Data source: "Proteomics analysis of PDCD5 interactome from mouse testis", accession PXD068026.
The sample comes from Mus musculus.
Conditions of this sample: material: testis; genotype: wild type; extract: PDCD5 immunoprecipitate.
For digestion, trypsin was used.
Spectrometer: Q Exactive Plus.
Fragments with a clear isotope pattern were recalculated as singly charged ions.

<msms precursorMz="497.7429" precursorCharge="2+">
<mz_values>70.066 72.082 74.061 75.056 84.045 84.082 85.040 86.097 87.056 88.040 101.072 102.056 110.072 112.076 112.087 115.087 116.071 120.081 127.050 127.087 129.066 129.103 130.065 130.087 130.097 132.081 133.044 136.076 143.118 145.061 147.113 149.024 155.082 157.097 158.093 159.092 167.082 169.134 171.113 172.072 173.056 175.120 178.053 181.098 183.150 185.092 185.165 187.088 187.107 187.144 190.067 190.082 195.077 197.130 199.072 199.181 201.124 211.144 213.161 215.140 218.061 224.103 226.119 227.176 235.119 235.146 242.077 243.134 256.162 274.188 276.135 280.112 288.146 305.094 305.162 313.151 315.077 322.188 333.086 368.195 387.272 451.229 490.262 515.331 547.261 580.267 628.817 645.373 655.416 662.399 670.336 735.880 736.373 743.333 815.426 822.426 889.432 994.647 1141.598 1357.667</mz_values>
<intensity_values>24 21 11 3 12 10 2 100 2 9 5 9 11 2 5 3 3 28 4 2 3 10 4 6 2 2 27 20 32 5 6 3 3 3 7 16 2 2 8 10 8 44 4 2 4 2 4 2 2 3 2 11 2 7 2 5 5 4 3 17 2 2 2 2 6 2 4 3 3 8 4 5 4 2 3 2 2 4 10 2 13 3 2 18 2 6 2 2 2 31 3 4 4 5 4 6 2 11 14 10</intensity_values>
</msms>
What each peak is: 175.12 [y1 +R]; 274.19 [y2 +V]; 387.27 [y3 +L]; 515.33 [y4 +Q]; 662.40 [y5 +F]; 822.43 [y6 +C(+57.02)]; 173.06 [b2 +DG]; 333.09 [b3 +C(+57.02)]; 158.09 [y1-NH3]; 645.37 [y5-NH3]; 315.08 [b3-H2O]; 88.04 [a1]; 145.06 [a2]; 305.09 [a3]; 72.08 [immonium V]; 84.05 [immonium Q-NH3]; 86.10 [immonium L/I]; 101.07 [immonium Q]; 112.09 [immonium R-NH3]; 120.08 [immonium F]; 133.04 [immonium C(cam)]
Proposed sequence: DGC(+57.02)FQLVR - high
Modified residues: carbamidomethylation on C3
Formula: C42H67N13O13S
Theoretical neutral mass: 993.4702 Da
Mass error: +1.1 ppm
Intensity explained: 46%
Cleavages seen: 6 of 7
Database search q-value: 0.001
Source protein: F-box/WD repeat-containing protein 9 (Fbxw9, F8VPX2)
Protein positions: 375-382
Protein's organism: Mus musculus
Residues whose order the peaks leave open: D1-G2